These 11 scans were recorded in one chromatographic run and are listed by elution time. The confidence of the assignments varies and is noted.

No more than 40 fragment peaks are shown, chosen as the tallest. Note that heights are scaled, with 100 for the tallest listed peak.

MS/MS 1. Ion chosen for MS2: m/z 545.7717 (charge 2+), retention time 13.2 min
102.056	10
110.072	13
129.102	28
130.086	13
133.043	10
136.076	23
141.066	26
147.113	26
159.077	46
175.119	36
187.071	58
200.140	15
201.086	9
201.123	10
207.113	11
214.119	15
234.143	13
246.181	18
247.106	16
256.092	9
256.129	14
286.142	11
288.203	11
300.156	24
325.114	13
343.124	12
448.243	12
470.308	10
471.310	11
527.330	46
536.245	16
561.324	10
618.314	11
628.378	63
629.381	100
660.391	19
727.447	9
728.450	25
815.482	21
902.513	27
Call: VNMQEGSGLR (0.90)
Ion assignments: 102.056 imm E | 175.119 y1 | 214.119 b2 | 288.203 y2 | 618.314 y6

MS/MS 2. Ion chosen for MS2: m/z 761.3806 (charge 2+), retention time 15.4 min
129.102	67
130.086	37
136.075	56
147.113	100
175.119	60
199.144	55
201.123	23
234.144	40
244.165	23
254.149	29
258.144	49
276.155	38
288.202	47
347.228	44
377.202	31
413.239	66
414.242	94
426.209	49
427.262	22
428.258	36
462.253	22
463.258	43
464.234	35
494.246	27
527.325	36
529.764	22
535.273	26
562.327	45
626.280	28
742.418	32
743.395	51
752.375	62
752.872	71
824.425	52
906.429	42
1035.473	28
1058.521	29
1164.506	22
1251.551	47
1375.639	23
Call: RPGDAEVVYASTEK (0.99)
Ion assignments: 129.102 y1-H2O | 130.086 y1-NH3 | 136.075 imm Y | 147.113 y1 | 199.144 int. VV | 258.144 y2-H2O | 276.155 y2 | 377.202 y3 | 426.209 b4 | 464.234 y4 | 494.246 b9++ | 529.764 b10++ | 535.273 y5 | 626.280 b6 | 752.375 precursor-H2O++ | 752.872 precursor-NH3++ | 824.425 b8 | 1058.521 b10 | 1375.639 b13
Likely interfering peptide: ASISEEGSDSHYLK/2 at m/z 761.85, with 906.429 y8 | 1035.473 y9 | 1164.506 y10 | 1251.551 y11

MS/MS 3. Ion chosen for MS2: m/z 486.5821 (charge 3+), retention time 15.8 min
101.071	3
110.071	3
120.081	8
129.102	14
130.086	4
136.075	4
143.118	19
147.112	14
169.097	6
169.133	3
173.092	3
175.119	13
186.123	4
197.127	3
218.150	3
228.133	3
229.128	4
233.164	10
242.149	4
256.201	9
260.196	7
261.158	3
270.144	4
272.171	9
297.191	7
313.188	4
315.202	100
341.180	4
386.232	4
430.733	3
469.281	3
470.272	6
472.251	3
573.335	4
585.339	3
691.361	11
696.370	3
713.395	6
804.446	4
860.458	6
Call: QREEAEAAGEVLR (0.60)
Ion assignments: 101.071 a1 | 175.119 y1 | 573.335 y5

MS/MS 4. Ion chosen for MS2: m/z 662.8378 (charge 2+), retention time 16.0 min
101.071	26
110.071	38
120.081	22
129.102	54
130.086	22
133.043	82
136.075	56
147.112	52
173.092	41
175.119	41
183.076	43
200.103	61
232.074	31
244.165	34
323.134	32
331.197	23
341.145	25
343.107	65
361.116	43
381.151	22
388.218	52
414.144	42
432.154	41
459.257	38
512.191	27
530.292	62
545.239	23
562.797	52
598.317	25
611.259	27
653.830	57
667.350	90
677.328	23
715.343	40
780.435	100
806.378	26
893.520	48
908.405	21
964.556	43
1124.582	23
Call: EAC(cam)AILHAAGPSK (0.99)
Ion assignments: 110.071 imm H | 129.102 y1-H2O | 130.086 y1-NH3 | 133.043 imm C(cam) | 147.112 y1 | 173.092 a2 | 183.076 b2-H2O | 200.103 int. AAG | 232.074 int. AC(cam) | 331.197 y3 | 343.107 b3-H2O | 361.116 b3 | 388.218 y4 | 414.144 b4-H2O | 432.154 b4 | 459.257 y5 | 530.292 y6 | 545.239 b5 | 562.797 y11++ | 598.317 y12++ | 653.830 precursor-H2O++ | 667.350 y7 | 780.435 y8 | 893.520 y9 | 964.556 y10 | 1124.582 y11

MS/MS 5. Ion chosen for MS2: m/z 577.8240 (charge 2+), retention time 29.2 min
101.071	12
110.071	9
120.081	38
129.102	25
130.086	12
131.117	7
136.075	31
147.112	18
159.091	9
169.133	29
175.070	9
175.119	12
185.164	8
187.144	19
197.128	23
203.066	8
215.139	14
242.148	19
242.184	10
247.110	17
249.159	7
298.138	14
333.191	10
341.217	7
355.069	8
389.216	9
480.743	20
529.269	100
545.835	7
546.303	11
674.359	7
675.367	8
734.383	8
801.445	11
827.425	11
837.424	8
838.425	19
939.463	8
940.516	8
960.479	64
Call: LTISDHDLLK (0.90)
Ion assignments: 110.071 imm H | 129.102 y1-H2O | 130.086 y1-NH3 | 147.112 y1 | 187.144 a2 | 197.128 b2-H2O | 215.139 b2 | 242.184 y2-H2O | 827.425 y7 | 940.516 y8

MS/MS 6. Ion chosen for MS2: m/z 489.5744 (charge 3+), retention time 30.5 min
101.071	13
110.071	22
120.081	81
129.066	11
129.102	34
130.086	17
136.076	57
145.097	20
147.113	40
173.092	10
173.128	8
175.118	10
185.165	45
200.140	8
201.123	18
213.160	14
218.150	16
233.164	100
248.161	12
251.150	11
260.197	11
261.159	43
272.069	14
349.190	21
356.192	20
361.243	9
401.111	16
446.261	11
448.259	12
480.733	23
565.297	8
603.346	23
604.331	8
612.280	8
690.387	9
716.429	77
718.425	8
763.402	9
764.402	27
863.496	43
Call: TALHFAC(cam)GYGELK (0.90)
Ion assignments: 110.071 imm H | 120.081 imm F | 129.102 y1-H2O | 130.086 y1-NH3 | 136.076 imm Y | 145.097 a2 | 147.113 y1 | 173.092 b2 | 260.197 y2 | 446.261 y4

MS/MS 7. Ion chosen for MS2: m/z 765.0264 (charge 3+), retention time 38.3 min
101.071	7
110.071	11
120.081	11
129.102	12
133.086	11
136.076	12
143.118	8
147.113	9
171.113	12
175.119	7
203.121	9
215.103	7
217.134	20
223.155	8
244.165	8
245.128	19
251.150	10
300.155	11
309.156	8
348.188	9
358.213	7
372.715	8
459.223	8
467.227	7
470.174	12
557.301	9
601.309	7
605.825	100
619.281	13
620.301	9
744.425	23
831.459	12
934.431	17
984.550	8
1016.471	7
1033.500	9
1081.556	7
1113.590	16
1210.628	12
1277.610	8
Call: VAEVDESGTQPFVDSLSQC(cam)PK (0.90)
Ion assignments: 101.071 imm Q | 120.081 imm F | 129.102 y1-H2O | 143.118 a2 | 147.113 y1 | 171.113 b2 | 244.165 y2 | 300.155 b3 | 459.223 int. PFVD | 619.281 y5 | 934.431 y8 | 1033.500 y9 | 1277.610 y11

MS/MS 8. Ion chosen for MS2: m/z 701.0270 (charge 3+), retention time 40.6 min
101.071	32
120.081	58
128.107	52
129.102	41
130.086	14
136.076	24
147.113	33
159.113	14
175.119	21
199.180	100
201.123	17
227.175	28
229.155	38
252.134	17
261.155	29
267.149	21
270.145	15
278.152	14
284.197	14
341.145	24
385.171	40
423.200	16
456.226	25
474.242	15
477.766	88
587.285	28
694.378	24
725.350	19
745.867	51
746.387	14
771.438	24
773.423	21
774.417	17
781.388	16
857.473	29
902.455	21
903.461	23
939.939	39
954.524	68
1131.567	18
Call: FFQPTSPENVPPGTIIDNK (0.90)
Ion assignments: 101.071 imm Q | 120.081 imm F | 129.102 y1-H2O | 130.086 y1-NH3 | 147.113 y1 | 252.134 int. PPG | 261.155 y2 | 267.149 a2 | 341.145 int. PEN | 423.200 b3 | 477.766 y9++ | 857.473 y8 | 954.524 y9

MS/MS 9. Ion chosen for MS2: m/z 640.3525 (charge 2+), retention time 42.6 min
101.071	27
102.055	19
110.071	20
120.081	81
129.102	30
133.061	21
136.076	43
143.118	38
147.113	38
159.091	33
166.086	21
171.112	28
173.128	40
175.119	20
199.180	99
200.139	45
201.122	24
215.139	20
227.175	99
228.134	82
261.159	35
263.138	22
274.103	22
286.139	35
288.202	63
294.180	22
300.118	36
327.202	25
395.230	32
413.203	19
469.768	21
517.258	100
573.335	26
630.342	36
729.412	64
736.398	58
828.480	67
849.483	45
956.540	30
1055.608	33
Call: ESTILYAVDIR (0.90)
Ion assignments: 102.055 a1 | 136.076 imm Y | 175.119 y1 | 286.139 int. AVD | 288.202 y2 | 300.118 b3-H2O | 413.203 b4-H2O | 573.335 y5 | 736.398 y6 | 849.483 y7

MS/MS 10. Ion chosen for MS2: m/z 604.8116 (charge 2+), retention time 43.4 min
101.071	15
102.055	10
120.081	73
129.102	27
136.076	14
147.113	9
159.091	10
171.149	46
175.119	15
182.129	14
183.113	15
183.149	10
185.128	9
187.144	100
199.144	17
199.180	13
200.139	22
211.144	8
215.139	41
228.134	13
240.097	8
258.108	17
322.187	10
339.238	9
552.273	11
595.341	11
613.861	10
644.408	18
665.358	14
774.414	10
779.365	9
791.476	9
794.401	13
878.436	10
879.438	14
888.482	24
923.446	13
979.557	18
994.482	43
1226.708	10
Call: TLAEELTEFR (0.99)
Ion assignments: 102.055 imm E | 120.081 imm F | 175.119 y1 | 185.128 int. LA | 187.144 a2 | 215.139 b2 | 322.187 y2 | 552.273 y4 | 665.358 y5 | 794.401 y6 | 923.446 y7 | 994.482 y8

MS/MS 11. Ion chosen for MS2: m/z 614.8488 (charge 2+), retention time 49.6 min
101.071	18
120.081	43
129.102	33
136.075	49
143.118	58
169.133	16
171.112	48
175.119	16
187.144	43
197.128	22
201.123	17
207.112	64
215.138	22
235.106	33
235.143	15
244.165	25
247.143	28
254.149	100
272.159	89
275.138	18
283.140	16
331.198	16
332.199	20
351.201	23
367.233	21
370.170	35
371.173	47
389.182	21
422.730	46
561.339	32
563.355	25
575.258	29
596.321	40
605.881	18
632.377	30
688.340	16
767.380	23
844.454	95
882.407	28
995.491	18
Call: GITLPDAPIFGK (0.99)
Ion assignments: 120.081 imm F | 129.102 y1-H2O | 143.118 a2 | 171.112 b2 | 187.144 int. IT-CO | 197.128 int. IT-H2O | 215.138 int. IT | 244.165 a3 | 254.149 b3-H2O | 272.159 b3 | 351.201 y3 | 367.233 b4-H2O | 422.730 y8++ | 561.339 y5 | 632.377 y6 | 844.454 y8

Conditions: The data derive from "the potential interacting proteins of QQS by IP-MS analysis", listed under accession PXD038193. The material is from Arabidopsis thaliana. Enzyme used for proteolysis: trypsin. Which instrument and fragmentation? LTQ and HCD.